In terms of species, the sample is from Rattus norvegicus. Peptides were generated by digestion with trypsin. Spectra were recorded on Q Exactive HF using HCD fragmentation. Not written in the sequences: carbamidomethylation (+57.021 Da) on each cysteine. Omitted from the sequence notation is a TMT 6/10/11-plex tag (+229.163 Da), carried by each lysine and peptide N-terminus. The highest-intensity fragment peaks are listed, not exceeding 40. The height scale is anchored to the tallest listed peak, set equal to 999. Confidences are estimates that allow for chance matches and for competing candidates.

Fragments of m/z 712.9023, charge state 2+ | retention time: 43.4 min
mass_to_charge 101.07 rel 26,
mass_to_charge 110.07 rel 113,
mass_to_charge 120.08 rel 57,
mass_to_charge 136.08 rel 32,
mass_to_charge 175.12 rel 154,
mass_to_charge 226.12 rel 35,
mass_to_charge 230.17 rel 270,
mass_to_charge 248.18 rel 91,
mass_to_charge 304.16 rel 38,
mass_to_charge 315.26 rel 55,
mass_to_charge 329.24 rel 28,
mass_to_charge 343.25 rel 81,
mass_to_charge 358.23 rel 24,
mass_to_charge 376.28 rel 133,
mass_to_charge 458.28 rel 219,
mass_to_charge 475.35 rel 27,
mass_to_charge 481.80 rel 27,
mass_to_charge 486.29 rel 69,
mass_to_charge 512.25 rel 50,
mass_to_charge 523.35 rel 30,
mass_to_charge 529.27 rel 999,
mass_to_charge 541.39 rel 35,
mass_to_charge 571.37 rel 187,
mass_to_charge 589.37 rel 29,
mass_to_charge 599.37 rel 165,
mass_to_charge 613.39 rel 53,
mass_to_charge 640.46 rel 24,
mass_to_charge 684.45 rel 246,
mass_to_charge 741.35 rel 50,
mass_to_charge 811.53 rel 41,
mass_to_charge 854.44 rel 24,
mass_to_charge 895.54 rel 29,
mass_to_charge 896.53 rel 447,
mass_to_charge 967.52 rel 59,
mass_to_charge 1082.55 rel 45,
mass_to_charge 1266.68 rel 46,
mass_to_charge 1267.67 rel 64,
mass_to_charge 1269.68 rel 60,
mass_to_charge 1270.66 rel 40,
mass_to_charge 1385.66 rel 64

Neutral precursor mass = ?
1423.790 Da; that is (m/z − 1.00728) times 2.

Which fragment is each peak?
175.12 y1, 304.16 y2, 529.27 y4, 741.35 y6, 854.44 y7, 967.52 y8, 1082.55 y9, 343.25 b1, 458.28 b2, 571.37 b3, 684.45 b4, 896.53 b6, 512.25 y4-NH3, 315.26 a1, 226.12 internal PQ, 101.07 Q immonium, 230.17 whole tag

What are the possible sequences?
1. IDIIPN(deam)PQER (prob. 99%)